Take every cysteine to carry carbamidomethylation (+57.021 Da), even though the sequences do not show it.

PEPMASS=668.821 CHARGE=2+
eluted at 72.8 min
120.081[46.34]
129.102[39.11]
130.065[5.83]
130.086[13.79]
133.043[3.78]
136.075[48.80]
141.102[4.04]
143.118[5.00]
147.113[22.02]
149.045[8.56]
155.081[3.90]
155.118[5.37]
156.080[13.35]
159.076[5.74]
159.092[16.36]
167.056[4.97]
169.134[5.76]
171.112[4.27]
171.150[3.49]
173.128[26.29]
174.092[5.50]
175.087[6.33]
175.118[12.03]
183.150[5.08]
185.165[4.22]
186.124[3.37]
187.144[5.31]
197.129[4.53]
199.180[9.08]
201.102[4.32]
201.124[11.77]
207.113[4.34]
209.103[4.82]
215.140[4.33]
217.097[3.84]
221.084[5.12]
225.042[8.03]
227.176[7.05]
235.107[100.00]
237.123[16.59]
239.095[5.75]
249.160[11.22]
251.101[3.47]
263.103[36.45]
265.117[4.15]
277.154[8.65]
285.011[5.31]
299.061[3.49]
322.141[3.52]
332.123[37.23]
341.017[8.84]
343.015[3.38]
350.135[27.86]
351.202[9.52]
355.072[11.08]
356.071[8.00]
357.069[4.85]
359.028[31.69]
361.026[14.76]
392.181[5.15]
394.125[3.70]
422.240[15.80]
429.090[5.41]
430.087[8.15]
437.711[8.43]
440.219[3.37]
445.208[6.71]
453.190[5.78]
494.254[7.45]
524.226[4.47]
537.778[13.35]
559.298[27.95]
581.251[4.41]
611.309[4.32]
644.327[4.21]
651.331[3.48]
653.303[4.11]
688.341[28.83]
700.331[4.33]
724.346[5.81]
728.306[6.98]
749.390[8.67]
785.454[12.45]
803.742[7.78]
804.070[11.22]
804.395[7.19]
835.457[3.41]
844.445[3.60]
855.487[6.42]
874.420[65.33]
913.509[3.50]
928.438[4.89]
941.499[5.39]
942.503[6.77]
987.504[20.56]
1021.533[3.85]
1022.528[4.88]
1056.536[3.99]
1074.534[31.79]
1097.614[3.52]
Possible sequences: {"DFSLWEHAGFK": "99%"}
PTMs: none; Calculated monoisotopic mass: 1335.6248 Da; Bonds covered: 9 of 10; Source protein: Apolipoprotein Ba (apoba, A0A8C4DSJ0); Protein's organism: Dicentrarchus labrax; Measured neutral mass: 1335.627 Da; Order not fixed by the main ion series: G9-F10
Peaks accounted for: 147.113 is y1+ | 351.202 is y3+ | 422.240 is y4+ | 559.298 is y5+ | 688.341 is y6+ | 874.420 is y7+ | 437.711 is y7++ | 987.504 is y8+ | 494.254 is y8++ | 1074.534 is y9+ | 611.309 is y10++ | 263.103 is b2+ | 350.135 is b3+ | 129.102 is y1-H2O+ | 130.086 is y1-NH3+ | 277.154 is y2-NH3+ | 332.123 is b3-H2O+ | 445.208 is b4-H2O+ | 235.107 is a2+ | 322.141 is a3+ | 173.128 is int(SL-CO) | 201.124 is int(SL) | 209.103 is int(HA) | 453.190 is int(WEH) | 524.226 is int(WEHA) | 120.081 is F immonium | 159.092 is W immonium

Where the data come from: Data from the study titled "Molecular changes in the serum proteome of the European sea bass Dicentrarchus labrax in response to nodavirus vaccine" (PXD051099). The sample under study is from Dicentrarchus labrax. Experimental condition: material: blood serum. The protease here was trypsin. For these measurements the instrument was Orbitrap Exploris 480.